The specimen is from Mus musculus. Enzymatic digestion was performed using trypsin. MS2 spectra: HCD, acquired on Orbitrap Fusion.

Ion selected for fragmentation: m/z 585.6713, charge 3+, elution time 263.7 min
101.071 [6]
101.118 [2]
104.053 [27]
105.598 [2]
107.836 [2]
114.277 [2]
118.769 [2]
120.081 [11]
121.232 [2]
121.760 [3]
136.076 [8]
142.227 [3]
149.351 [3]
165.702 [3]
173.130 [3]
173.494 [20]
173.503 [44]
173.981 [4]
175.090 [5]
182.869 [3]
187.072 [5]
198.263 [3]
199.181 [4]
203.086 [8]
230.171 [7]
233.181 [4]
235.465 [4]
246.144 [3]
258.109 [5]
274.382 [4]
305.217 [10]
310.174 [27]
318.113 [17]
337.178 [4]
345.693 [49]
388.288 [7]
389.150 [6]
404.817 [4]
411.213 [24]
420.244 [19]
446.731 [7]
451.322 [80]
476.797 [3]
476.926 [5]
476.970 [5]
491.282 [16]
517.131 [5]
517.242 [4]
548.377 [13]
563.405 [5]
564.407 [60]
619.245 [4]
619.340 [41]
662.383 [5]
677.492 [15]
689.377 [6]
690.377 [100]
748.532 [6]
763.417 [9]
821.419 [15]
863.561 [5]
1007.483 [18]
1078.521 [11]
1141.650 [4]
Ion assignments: 690.377 [b4]; 451.322 [y1]; 564.407 [y2]; 619.340 [b3]; 104.053 [imm. M]; 420.244 [b1]; 1007.483 [b7]; 318.113 [internal MAD]; 491.282 [b2]; 677.492 [y3]; 821.419 [b5]; 1078.521 [b8]; 305.217 [whole tag]; 203.086 [internal AM]; 389.150 [internal AMAD]; 748.532 [y4]; 101.071 [imm. Q]; 187.072 [internal AD]; 258.109 [internal ADA]; 175.090 [internal AM-28]; 863.561 [y5]; 662.383 [a4]
Suggested sequence: [TMTpro]-N[Deamidated]AQAMADALLK[TMTpro]
Match probability: 0.99
Formula: C64[13C]14H133N15[15N]4O23S
Calculated mass: 1753.9894 Da
Error: +1.5 ppm
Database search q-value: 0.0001
Source protein: Serine hydroxymethyltransferase, mitochondrial (Shmt2, Q9CZN7)
Position in protein: 357-367
Protein's organism: Mus musculus
Residues whose order the peaks leave open: none